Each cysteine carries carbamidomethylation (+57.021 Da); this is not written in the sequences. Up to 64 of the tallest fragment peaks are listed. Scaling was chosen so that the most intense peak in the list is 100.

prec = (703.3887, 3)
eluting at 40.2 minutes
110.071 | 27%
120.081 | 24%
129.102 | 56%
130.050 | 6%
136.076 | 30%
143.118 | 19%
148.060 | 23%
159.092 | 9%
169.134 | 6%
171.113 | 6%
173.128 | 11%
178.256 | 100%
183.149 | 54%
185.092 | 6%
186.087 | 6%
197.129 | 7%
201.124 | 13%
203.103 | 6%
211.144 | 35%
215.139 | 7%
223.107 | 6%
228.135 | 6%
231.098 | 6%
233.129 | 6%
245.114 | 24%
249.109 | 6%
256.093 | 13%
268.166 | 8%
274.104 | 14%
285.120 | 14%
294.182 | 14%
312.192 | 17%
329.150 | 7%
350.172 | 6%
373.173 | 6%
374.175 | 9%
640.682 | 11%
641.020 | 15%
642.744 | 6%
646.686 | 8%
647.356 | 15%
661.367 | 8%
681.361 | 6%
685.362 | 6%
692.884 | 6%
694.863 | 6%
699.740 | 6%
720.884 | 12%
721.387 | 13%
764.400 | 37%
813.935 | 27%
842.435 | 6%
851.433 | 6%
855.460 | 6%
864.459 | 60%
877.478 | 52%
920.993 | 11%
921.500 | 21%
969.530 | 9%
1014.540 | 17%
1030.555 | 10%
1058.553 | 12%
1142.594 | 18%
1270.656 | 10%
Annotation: 110.071: imm. H; 130.050: y1-18; 136.076: imm. Y; 143.118: a2; 148.060: y1; 171.113: b2; 231.098: y2-18; 249.109: y2; 268.166: b3; 294.182: int. PLT-18; 312.192: int. PLT; 646.686: y18^3; 681.361: y5; 685.362: y12^2; 720.884: y13^2; 721.387: y13^2 isotope; 764.400: y14^2; 813.935: y15^2; 855.460: y16-18^2; 864.459: y16^2; 877.478: y7; 920.993: y17^2; 921.500: y17^2 isotope; 969.530: y18^2; 1014.540: y8; 1142.594: y10; 1270.656: y11
First choice: GLPLTVSAVQGAHPVLRYTE
ID confidence: 99%
Calculated mass: 2107.1426 Da
Precursor mass error: +0.8 ppm
Share of listed intensity explained: 46%
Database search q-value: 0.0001
From protein: Nucleolar protein 6 (NOL6, Q9H6R4)
Protein's organism: Homo sapiens
Observed mass: 2107.144 Da
Residues whose order the peaks leave open: G1-L2, G11-A12, P14-V15, L16-Y18

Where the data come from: Species of origin: Homo sapiens. Experimental condition: material: cell lysate affinity pull-down; extract: anti-HA pull-down. Cleavage enzyme: Glu-C. Mass spectrometer Orbitrap Fusion Lumos, fragmentation HCD.